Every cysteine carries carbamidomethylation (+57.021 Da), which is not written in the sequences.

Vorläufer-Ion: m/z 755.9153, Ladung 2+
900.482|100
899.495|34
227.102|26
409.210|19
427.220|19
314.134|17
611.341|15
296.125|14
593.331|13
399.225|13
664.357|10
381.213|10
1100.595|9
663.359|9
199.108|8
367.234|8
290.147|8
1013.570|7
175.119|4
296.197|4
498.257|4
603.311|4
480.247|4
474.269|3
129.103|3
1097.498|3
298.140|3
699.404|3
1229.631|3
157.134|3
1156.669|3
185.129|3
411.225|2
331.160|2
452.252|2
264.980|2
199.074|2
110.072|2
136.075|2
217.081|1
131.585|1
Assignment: IAPESIPSLEALN[Deamidated]R, 90%
Molecular formula: C66H111N17O23; Monoisotopic mass: 1509.8039 Da; Explained intensity: 68%; Cleavages seen: 9 of 13; Observed mass: 1509.816 Da
Fragment ions: {"y(1) +R": 175.119, "y(2) +N[Deamidated]": 290.147, "y(4) +AL": 474.269, "y(5) +E": 603.311, "y(8) +PSL": 900.482, "y(9) +I": 1013.570, "y(10) +S": 1100.595, "y(11) +E": 1229.631, "b(2) +IA": 185.129, "b(4) +PE": 411.225, "b(5) +S": 498.257, "b(6) +I": 611.341, "b(5)-H2O": 480.247, "b(6)-H2O": 593.331, "a(2)": 157.134, "internal-ES-H2O": 199.074, "internal-PE-CO": 199.108, "internal-ES": 217.081, "internal-PE": 227.102, "internal-PES-H2O": 296.125, "internal-APE": 298.140, "internal-PES": 314.134, "internal-PESI": 427.220}

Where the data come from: Source organism: Homo sapiens. Fragmentation was done with HCD.